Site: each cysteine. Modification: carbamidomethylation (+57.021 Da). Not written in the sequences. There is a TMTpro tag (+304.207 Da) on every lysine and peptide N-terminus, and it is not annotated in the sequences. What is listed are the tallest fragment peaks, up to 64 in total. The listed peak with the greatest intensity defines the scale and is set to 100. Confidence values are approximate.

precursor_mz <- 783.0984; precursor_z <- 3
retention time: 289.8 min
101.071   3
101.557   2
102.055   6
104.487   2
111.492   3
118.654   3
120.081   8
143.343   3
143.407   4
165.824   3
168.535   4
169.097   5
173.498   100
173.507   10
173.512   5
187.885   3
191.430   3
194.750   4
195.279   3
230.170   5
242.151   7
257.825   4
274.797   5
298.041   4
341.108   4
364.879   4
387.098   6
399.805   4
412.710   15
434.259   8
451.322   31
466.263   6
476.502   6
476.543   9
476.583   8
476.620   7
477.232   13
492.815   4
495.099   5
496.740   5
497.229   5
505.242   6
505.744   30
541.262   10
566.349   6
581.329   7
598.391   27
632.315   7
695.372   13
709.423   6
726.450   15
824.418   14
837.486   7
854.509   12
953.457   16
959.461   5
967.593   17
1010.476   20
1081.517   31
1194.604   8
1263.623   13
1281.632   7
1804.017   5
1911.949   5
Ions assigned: imm. Q at 101.071 | imm. E at 102.055 | imm. F at 120.081 | int LQ at 242.151 | b1 at 434.259 | y1 at 451.322 | b2 at 581.329 | y2 at 598.391 | b3 at 695.372 | y3-NH3 at 709.423 | y3 at 726.450 | b4 at 824.418 | y4-NH3 at 837.486 | y4 at 854.509 | b5 at 953.457 | y5 at 967.593 | b6 at 1010.476 | b7 at 1081.517 | b8 at 1194.604 | b9-H2O at 1263.623 | b9 at 1281.632
Rank 1: EFNEEGALSVLQQFK (secure)
Molecular formula: C94[13C]14H169N21[15N]4O32
Precursor mass error: +0.7 ppm
Bond coverage: 14 of 14
Protein: Heterogeneous nuclear ribonucleoprotein Q (Hnrnpr, Q8VHM5)
Location: 70-84
Species: Mus musculus
Observed mass: 2346.273 Da
Order taken from the database: none

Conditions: Organism: Mus musculus. For digestion, trypsin was used. MS/MS on Orbitrap Fusion, fragmentation by HCD.